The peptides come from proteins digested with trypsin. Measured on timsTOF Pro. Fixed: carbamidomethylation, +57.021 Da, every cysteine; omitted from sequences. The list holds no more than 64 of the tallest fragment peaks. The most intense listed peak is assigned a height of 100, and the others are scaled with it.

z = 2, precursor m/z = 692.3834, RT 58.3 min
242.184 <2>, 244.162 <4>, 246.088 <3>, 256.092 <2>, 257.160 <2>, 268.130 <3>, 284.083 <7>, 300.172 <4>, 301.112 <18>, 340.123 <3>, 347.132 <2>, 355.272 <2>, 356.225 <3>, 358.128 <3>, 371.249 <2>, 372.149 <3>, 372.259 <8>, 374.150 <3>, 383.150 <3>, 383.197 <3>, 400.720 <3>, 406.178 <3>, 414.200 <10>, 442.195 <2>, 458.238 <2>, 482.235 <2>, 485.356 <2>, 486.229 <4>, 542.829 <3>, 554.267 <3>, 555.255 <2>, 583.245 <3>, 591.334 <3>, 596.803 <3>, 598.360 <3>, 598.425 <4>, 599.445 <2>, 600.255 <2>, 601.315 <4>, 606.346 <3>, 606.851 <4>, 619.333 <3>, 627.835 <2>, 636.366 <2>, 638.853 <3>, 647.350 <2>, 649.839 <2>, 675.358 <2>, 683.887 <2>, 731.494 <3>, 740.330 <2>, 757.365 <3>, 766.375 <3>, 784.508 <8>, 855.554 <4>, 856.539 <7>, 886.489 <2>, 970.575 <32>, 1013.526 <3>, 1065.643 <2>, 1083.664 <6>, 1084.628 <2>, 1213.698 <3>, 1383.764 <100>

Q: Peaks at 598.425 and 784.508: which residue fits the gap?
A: Here the gap is 186.083, a match for tryptophan (W) with its residue mass of 186.079.

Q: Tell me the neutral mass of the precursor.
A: With 1.00728 as the proton mass, (m/z − 1.00728) × 2 = 1382.752 Da.

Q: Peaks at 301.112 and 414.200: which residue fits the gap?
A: Between the peaks lies a gap of 113.088, matching leucine or isoleucine (L/I), for which the residue mass is 113.084.

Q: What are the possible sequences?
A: GNELN[Deamidated]AWILKPK (prob. 95%)

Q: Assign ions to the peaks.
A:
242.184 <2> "?", 244.162 <4> "y2", 246.088 <3> "?", 256.092 <2> "?", 257.160 <2> "?", 268.130 <3> "?", 284.083 <7> "b3-17", 300.172 <4> "?", 301.112 <18> "b3", 340.123 <3> "?", 347.132 <2> "?", 355.272 <2> "internal ILK", 356.225 <3> "?", 358.128 <3> "?", 371.249 <2> "?", 372.149 <3> "?", 372.259 <8> "y3", 374.150 <3> "?", 383.150 <3> "?", 383.197 <3> "?", 400.720 <3> "?", 406.178 <3> "?", 414.200 <10> "b4", 442.195 <2> "?", 458.238 <2> "?", 482.235 <2> "?", 485.356 <2> "?", 486.229 <4> "?", 542.829 <3> "?", 554.267 <3> "?", 555.255 <2> "?", 583.245 <3> "b6-17", 591.334 <3> "?", 596.803 <3> "?", 598.360 <3> "?", 598.425 <4> "y5", 599.445 <2> "?", 600.255 <2> "b6", 601.315 <4> "?", 606.346 <3> "?", 606.851 <4> "y10^2", 619.333 <3> "b11^2", 627.835 <2> "?", 636.366 <2> "?", 638.853 <3> "?", 647.350 <2> "?", 649.839 <2> "?", 675.358 <2> "?", 683.887 <2> "?", 731.494 <3> "?", 740.330 <2> "?", 757.365 <3> "?", 766.375 <3> "?", 784.508 <8> "y6", 855.554 <4> "y7", 856.539 <7> "?", 886.489 <2> "?", 970.575 <32> "y8", 1013.526 <3> "?", 1065.643 <2> "?", 1083.664 <6> "y9", 1084.628 <2> "?", 1213.698 <3> "?", 1383.764 <100> "precursor"